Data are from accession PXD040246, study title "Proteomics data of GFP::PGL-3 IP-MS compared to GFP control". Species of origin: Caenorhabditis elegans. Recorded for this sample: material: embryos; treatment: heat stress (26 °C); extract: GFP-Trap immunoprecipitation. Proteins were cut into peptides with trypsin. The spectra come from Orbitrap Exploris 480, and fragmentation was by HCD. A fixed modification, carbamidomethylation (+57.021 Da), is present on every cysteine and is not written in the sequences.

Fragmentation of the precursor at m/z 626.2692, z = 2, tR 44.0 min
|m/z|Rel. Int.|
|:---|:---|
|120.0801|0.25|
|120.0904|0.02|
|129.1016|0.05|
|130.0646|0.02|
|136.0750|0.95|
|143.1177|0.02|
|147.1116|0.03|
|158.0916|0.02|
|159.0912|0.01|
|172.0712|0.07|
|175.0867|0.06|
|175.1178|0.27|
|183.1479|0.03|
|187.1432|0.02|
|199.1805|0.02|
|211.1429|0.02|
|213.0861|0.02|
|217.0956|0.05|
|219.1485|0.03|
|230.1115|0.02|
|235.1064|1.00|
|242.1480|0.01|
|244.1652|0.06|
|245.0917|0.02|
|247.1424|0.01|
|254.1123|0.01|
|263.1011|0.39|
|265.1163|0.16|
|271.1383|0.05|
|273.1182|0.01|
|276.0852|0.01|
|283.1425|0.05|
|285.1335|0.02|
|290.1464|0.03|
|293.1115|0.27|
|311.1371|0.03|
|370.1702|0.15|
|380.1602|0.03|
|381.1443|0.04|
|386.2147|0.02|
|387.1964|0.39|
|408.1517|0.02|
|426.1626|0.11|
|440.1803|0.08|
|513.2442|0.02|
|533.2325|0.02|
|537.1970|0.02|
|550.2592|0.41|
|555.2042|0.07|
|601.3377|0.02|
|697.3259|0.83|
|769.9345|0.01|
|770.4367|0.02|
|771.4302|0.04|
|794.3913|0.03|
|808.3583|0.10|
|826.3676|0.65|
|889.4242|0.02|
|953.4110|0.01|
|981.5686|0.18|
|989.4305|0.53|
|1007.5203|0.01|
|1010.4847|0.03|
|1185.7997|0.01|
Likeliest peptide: DFYEFYPDR
Estimated confidence: very strong
Close rivals: none
Mods: none
Molecular formula: C60H74N12O18
Share of listed intensity explained: 85%
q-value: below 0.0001
From protein: Alpha-1,4 glucan phosphorylase (pygl-1, Q9N5U1)
Residues: 508-516
Measured neutral mass: 1250.524 Da
Order taken from the database: D1-F2
Peak annotations:
a2: 235.11
imm(Y): 136.08
y5: 697.33
y6: 826.37
y7: 989.43
y4: 550.26
b2: 263.10
y3: 387.20
y1: 175.12
int(YE): 293.11
imm(F): 120.08
int(YE-CO): 265.12
y3-NH3: 370.17
b3: 426.16
y6-H2O: 808.36
int(FYE): 440.18
b4: 555.20
int(FY-CO): 283.14
int(FY): 311.14
y2: 290.15
y4-NH3: 533.23
b2-H2O: 245.09
b3-H2O: 408.15
int(PD): 213.09
y1-NH3: 158.09
b4-H2O: 537.20
y2-NH3: 273.12